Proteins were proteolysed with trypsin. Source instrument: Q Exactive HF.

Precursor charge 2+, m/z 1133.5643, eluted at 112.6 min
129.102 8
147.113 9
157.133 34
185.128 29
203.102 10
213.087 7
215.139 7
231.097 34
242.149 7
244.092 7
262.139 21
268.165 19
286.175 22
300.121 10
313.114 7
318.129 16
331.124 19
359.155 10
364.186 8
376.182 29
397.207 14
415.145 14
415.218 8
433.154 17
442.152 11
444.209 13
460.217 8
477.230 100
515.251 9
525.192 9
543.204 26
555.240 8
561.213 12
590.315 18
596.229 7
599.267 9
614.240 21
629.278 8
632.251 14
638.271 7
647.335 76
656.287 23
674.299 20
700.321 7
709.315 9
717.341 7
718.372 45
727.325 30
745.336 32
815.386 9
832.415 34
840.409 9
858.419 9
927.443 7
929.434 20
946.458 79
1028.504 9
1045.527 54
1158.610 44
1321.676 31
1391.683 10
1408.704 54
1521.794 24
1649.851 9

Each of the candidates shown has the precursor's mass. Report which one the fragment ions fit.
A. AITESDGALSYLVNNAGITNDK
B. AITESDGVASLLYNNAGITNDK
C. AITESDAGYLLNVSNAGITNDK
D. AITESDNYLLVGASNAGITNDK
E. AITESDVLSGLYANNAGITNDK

A - AITESDGALSYLVNNAGITNDK. Count of matched b and y ions: 21 for A, 14 for B, 14 for C, 12 for D and 13 for E.

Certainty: confident, 99%
Identified fragments:
129.102 → y1-H2O
147.113 → y1
157.133 → a2
185.128 → b2
203.102 → internal TE-CO
213.087 → internal TE-H2O
215.139 → internal IT
231.097 → internal TE
242.149 → internal GAL
244.092 → internal DGA
262.139 → y2
268.165 → b3-H2O
286.175 → b3
300.121 → internal TES-H2O
313.114 → internal TND-H2O
318.129 → internal TES
331.124 → internal TND
359.155 → y3-NH3
364.186 → internal LSY
376.182 → y3
397.207 → b4-H2O
415.218 → b4
433.154 → internal TESD
444.209 → internal ITND
477.230 → y4
590.315 → y5
599.267 → b6-H2O
647.335 → y6
656.287 → b7-H2O
674.299 → b7
717.341 → a8
718.372 → y7
727.325 → b8-H2O
745.336 → b8
815.386 → y8-NH3
832.415 → y8
840.409 → b9-H2O
858.419 → b9
927.443 → b10-H2O
929.434 → y9-NH3
946.458 → y9
1028.504 → y10-NH3
1045.527 → y10
1158.610 → y11
1321.676 → y12
1391.683 → y13-NH3
1408.704 → y13
1521.794 → y14
1649.851 → y16